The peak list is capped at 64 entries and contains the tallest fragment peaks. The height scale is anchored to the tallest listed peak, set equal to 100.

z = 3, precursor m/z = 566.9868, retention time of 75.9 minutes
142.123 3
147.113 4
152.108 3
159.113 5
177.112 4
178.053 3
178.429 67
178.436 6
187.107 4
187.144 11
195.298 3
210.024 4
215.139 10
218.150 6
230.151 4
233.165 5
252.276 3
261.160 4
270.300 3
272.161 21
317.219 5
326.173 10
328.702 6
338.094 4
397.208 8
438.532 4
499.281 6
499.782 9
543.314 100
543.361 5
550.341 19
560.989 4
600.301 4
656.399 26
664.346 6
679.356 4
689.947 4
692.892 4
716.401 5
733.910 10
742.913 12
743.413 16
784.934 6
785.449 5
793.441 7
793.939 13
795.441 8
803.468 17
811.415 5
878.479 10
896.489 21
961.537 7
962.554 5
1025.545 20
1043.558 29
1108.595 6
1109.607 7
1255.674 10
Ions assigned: 147.113 (y1) | 159.113 (y3^2) | 187.144 (a2) | 215.139 (b2) | 218.150 (y2) | 230.151 (TK internal) | 233.165 (FL-CO internal) | 261.160 (FL internal) | 272.161 (y5^2) | 317.219 (y3) | 326.173 (PEV internal) | 328.702 (y6^2) | 397.208 (PEVA internal) | 543.314 (y5) | 560.989 (prec-H2O^3) | 656.399 (y6) | 733.910 (y13-H2O^2) | 742.913 (y13^2) | 743.413 (y13^2 iso1) | 785.449 (y7-H2O) | 793.441 (y14^2) | 793.939 (y14^2 iso1) | 795.441 (b7) | 803.468 (y7) | 878.479 (b8-H2O) | 896.489 (b8) | 961.537 (y9) | 1025.545 (b9-H2O) | 1043.558 (b9) | 1108.595 (y10) | 1109.607 (y10 iso1) | 1255.674 (y11)
Best match: LTTKFFGTFLPEVAK - 99%
PTMs: none; Chemical formula: C83H127N17O21; Intensity explained: 69%; Bond coverage: 12 of 14; Source protein: Bactericidal permeability-increasing protein (BPI, P17213); Organism: Homo sapiens; Order taken from the database: T3-K4, P11-E12

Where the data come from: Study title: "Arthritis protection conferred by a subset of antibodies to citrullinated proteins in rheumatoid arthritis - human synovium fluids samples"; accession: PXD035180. Taxon: Homo sapiens. Recorded for this sample: material: synovial fluid, immunoprecipitated; clinical group: rheumatoid arthritis. Proteolytic enzyme: trypsin. Acquisition details: instrument Orbitrap Fusion Lumos, fragmentation HCD.